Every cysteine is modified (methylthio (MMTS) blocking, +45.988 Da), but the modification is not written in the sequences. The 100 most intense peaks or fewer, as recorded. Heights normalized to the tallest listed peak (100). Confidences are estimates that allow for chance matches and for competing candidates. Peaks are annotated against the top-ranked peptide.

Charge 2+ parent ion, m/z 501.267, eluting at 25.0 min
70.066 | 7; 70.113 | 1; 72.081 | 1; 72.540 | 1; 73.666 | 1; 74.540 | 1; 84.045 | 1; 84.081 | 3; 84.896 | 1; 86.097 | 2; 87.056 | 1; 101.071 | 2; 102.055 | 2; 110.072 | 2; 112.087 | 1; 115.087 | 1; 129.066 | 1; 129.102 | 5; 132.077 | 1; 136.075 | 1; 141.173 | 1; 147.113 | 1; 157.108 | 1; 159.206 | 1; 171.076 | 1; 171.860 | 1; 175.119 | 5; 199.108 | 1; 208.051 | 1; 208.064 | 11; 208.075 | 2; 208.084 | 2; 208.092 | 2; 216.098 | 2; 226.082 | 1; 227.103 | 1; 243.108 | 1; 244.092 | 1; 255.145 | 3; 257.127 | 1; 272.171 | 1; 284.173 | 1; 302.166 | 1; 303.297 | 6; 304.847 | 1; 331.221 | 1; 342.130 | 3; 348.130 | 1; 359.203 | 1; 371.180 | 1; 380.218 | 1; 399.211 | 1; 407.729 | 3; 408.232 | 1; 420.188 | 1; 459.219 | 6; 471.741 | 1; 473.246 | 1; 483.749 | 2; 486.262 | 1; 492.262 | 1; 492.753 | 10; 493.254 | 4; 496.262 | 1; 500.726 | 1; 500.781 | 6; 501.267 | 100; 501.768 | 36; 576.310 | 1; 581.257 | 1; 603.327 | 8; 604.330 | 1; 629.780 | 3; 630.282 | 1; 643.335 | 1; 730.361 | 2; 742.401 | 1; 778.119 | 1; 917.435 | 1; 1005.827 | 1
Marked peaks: y1 +R (175.12), y2 +P (272.17), y3 +S (359.20), y5 +PF (603.33), y5(2+) (302.17), y6(2+) +R (380.22), b2 +NQ (243.11), b3 +R (399.21), b4 +P (496.26), b5 +F (643.34), b6 +S (730.36), y1-H2O (157.11), y2-NH3 (255.15), y6-NH3 (742.40), b2-NH3 (226.08), a1 (87.06), p-H2O(2+) (492.26), p-NH3(2+) (492.75), p(2+) (501.27), imm(P) (70.07), imm(Q-NH3) (84.05), imm(Q) (101.07), imm(R-NH3) (112.09), p-NH3(2+)+i (493.25), p(2+)+i (501.77), y5+i (604.33)
Proposed sequence: NQRPFSPR, 99%
Formula: C43H68N16O12
Share of listed intensity explained: 69%
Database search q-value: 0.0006
Order taken from the database: N1-Q2

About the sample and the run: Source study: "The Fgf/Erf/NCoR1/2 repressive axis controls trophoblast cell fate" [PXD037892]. The sample was taken from Mus musculus. Conditions of this sample: strain: TSGFP trophoblast stem cell line; material: trophoblast stem cells; genotype: Tbl1x-3xFlag overexpression; treatment: PD0325901; dose: 3 µM; extract: anti-FLAG co-immunoprecipitation of nuclear extract, on-bead digest; method: Q Exactive HF. The proteins underwent trypsin digestion. For these spectra the fragmentation method was HCD.